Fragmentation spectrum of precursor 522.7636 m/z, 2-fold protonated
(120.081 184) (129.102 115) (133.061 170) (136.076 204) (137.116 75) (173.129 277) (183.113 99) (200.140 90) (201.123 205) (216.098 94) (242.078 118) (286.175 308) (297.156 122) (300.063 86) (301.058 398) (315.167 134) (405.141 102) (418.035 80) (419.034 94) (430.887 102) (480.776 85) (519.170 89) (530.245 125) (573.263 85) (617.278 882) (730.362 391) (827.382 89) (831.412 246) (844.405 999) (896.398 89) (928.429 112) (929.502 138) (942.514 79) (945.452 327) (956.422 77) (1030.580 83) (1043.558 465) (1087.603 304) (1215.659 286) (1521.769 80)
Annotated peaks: 286.18 y2 +TR[Label:13C(6)15N(4)] | 530.25 y4 +ED | 617.28 y5 +S | 730.36 y6 +L | 844.41 y7 +N | 945.45 y8 +T | 201.12 b2 +VT | 315.17 b3 +N | 827.38 y7-17 | 928.43 y8-17 | 183.11 b2-18 | 297.16 b3-18 | 173.13 a2 | 216.10 TN internal
Plausible peptides: {"VTNLSEDTR[Label:13C(6)15N(4)]": "99%"}
Calculated mass: 1043.5123 Da
Error: +0.4 ppm
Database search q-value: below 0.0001
Protein's organism: Homo sapiens
Precursor neutral mass: 1043.513 Da
Order taken from the database: E6-D7, T8-R9

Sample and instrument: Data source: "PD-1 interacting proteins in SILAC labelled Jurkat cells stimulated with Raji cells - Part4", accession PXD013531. Sample source (organism): Homo sapiens. Conditions of this sample: strain: Jurkat T cells with heavy-labelled Raji B cells; material: PD-1-OST affinity-purified complexes from cell lysate; extract: Strep-Tactin affinity purification. Peptides were produced with trypsin as the protease. Data acquired on Orbitrap Fusion Lumos. Multiply charged fragments may be listed at their singly charged m/z, since the data were charge-deconvoluted.